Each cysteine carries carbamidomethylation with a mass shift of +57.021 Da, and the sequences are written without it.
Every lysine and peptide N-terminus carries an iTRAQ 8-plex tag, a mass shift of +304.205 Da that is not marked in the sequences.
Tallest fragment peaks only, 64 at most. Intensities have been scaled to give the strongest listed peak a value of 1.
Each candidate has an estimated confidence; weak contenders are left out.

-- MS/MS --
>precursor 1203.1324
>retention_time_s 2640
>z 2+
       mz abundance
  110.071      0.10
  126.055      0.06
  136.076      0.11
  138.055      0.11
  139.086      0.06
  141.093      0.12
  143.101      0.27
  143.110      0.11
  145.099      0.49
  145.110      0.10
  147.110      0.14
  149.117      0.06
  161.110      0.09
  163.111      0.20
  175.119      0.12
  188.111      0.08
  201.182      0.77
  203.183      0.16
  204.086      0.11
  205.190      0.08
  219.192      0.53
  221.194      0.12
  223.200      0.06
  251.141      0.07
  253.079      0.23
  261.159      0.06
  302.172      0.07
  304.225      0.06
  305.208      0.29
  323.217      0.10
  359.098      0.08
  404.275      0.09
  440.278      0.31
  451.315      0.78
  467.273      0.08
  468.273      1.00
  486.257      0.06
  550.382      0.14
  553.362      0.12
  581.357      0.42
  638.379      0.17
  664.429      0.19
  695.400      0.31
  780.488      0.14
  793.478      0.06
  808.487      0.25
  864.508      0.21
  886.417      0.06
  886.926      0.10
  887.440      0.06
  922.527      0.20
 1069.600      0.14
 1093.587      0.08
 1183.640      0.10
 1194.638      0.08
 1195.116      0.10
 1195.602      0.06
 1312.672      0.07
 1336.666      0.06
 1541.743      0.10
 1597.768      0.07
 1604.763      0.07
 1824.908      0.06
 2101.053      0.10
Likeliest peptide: YLGGINFNENDAENVK
Confidence in the match: 99%
Mods: only the fixed ones; Chemical formula: C92[13C]14H165N27[15N]2O34; Calculated monoisotopic mass: 2404.2484 Da; Mass error: +0.8 ppm; Explained intensity: 48%; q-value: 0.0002; Protein: JHE-like carboxylesterase 1 (C7M84_010857, A0A3R7QL16); Measured neutral mass: 2404.250 Da; Order not shown by the fragments: N10-D11
Fragment assignments: 468.27 [b1], 451.32 [y1], 581.36 [b2], 695.40 [b4], 440.28 [a1], 808.49 [b5], 864.51 [y5], 922.53 [b6], 664.43 [y3], 638.38 [b3], 1069.60 [b7], 780.49 [a5], 550.38 [y2], 553.36 [a2], 136.08 [imm Y], 1541.74 [b11], 1183.64 [b8], 1093.59 [y7], 1194.64 [prec-NH3++], 1597.77 [y11], 1312.67 [b9], 1824.91 [y14], 793.48 [y4], 1336.67 [y9]

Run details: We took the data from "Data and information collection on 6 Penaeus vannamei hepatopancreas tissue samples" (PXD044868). Sample: Penaeus vannamei. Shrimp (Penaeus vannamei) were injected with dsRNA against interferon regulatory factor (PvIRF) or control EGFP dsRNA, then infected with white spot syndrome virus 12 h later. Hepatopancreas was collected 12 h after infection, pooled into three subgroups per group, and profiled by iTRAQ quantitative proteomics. Conditions of this sample: material: hepatopancreas; treatment: white spot syndrome virus infection; time: 12 h post infection. The protease here was trypsin. Mass spectrometer used: Q Exactive HF.